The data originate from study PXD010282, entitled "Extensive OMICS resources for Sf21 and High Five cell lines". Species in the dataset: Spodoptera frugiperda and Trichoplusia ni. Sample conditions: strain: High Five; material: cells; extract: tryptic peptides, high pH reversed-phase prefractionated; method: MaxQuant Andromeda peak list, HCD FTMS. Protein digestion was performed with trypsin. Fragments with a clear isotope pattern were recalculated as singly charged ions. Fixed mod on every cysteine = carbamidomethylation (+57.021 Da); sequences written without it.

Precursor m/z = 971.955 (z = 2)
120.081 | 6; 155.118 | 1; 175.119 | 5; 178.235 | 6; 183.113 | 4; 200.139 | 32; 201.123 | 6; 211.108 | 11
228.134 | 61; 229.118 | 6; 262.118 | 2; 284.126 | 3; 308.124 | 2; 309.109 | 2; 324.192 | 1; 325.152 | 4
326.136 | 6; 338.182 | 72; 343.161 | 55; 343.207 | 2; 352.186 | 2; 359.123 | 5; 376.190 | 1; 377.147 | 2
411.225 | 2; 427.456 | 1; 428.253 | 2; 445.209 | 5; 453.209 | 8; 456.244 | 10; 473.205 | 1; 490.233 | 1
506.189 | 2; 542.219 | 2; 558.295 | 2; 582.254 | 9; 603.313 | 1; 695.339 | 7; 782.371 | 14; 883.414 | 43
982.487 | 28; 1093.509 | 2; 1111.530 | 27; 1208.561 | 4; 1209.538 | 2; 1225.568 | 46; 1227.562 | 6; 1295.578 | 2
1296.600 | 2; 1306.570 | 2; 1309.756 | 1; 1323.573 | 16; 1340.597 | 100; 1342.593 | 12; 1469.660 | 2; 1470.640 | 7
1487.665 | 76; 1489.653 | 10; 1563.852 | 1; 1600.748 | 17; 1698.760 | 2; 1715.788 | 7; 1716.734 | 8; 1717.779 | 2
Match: NLDLFN(deam)NEVTSIEDYR
Conf.: confident, 98%
Elemental formula: C84H127N21O32
Calculated monoisotopic mass: 1941.8956 Da
Explained intensity: 89%
Backbone bonds with an ion: 14 of 15
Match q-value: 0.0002
Taxon: Trichoplusia ni
Precursor neutral mass: 1941.895 Da
Matched peaks:
1340.597 y11+
1487.665 y12+
338.182 y2+
228.134 b2+
343.161 b3+
1225.568 y10+
883.414 y7+
200.139 a2+
982.487 y8+
1111.530 y9+
1600.748 y13+
1323.573 y11-NH3+
782.371 y6+
211.108 b2-NH3+
456.244 b4+
582.254 y4+
453.209 y3+
1470.640 y12-NH3+
1715.788 y14+
695.339 y5+
201.123 int(VT)
120.081 imm F
326.136 b3-NH3+
229.118 int(LD)
175.119 y1+
359.123 int(N(deam)NE)
183.113 int(VT-H2O)
325.152 b3-H2O+
428.253 a4+
1093.509 y9-H2O+
377.147 int(FN(deam)N)
1698.760 y14-NH3+
1469.660 y12-H2O+
506.189 int(FN(deam)NE)
490.233 int(LFN(deam)N)
603.313 b5+
376.190 int(DLF)